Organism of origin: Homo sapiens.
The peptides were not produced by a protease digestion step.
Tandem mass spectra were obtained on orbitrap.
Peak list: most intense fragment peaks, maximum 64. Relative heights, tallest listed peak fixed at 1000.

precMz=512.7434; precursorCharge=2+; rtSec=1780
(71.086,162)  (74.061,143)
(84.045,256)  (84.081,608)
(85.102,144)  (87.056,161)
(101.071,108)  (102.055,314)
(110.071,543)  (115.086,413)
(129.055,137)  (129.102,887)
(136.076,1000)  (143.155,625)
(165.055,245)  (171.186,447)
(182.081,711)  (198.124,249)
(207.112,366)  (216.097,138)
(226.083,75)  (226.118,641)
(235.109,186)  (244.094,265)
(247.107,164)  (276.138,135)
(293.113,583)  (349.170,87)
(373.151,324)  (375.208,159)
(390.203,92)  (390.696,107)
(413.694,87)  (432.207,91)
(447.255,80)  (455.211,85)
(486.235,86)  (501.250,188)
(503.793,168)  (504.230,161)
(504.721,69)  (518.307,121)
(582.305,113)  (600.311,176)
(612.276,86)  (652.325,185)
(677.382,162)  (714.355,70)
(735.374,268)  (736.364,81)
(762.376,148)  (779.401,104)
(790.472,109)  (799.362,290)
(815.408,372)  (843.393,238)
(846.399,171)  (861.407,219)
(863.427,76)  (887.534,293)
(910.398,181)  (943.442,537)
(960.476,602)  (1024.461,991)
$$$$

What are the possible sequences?
PQM(ox)KVNEY
Confidence: very strong, 99%

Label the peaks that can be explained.
- 136.076: Y immonium
- 182.081: y1
- 226.118: b2
- 84.081: K-NH3 immonium
- 293.113: y2-H2O
- 373.151: b3
- 102.055: E immonium
- 799.362: y6
- 84.045: E-H2O immonium
- 198.124: a2
- 843.393: b7
- 501.250: b4
- 652.325: y5
- 910.398: y7-NH3
- 600.311: b5
- 87.056: N immonium
- 504.230: prec-NH3²⁺
- 582.305: b5-H2O
- 101.071: Q immonium
- 779.401: b7-CH4SO
- 413.694: b7-NH3²⁺
- 349.170: b6-NH3²⁺
- 455.211: y7-H2O²⁺
- 714.355: b6

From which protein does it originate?
WD repeat-containing protein 76 (WDR76, Q9H967), residues 17 to 24.

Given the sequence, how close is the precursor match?
Error +2.6 ppm vs. calculated m/z 512.7420.